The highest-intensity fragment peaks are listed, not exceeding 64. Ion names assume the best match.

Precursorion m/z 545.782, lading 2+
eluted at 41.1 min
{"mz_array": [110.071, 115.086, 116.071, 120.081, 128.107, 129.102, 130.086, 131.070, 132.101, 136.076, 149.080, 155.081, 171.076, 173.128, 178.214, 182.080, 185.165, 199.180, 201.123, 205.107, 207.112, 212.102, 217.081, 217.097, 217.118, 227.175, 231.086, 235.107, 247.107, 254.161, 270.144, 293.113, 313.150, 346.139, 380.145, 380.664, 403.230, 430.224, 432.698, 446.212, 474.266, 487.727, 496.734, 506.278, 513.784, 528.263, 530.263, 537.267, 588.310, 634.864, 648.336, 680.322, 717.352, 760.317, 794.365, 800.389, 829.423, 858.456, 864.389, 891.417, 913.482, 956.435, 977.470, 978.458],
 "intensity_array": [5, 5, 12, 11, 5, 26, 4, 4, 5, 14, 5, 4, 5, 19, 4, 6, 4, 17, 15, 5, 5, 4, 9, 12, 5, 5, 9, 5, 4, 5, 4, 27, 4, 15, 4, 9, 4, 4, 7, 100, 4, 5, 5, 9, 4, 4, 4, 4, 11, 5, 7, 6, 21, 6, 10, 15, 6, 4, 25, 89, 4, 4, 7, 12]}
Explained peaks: 403.230 y3, 474.266 y4, 588.310 y5, 717.352 y6, 864.389 y7, 432.698 y7 2+, 977.470 y8, 227.175 b2, 800.389 y7-CH4SO, 199.180 a2, 513.784 p-CH4SO 2+, 537.267 p-NH3 2+
Suggested sequence: LLM(ox)ENAERV
Est. probability: 99%
Chemical formula: C45H79N13O16S
Calculated mass: 1089.5488 Da
Backbone bonds with an ion: 6 of 8
Protein match: Integrator complex subunit 13 (INTS13, Q9NVM9)
Species: Homo sapiens
Residues the ladder does not order: E7-V9

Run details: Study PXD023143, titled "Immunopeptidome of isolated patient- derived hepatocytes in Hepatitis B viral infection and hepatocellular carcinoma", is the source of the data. Biological source: Homo sapiens. A protease was not used on the sample before the peptides were measured. Instrument: Orbitrap Fusion Lumos, HCD.